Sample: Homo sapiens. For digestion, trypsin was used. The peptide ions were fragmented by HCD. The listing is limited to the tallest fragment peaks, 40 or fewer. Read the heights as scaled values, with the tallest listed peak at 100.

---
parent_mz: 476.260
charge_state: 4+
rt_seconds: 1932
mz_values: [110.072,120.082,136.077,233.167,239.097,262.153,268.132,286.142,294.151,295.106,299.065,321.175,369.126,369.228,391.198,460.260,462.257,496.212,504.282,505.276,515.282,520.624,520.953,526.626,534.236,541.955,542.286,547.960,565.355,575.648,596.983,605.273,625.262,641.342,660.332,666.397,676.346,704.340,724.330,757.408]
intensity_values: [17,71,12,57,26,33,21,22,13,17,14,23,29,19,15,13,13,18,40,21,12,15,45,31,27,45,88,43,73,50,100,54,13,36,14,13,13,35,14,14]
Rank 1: LFQEKRVNM(ox)VHIESR, firm
Modifications: oxidation on M9
Chemical formula: C82H136N26O24S
Theoretical neutral mass: 1900.9942 Da
Intensity explained: 40%
Protein: Tryptophan 5-hydroxylase 2 (TPH2, Q8IWU9)
Residues: 83-97
Species: Homo sapiens
Observed mass: 1901.011 Da
Fragment ions: [(110.072, "imm(H)"), (120.082, "imm(F)"), (233.167, "a2"), (262.153, "y2"), (321.175, "y5²⁺"), (391.198, "y3"), (460.260, "parent-CH4SO⁴⁺"), (462.257, "y11³⁺"), (504.282, "y4"), (505.276, "y12³⁺"), (547.960, "y13³⁺"), (596.983, "y14³⁺"), (641.342, "y5"), (757.408, "y12²⁺")]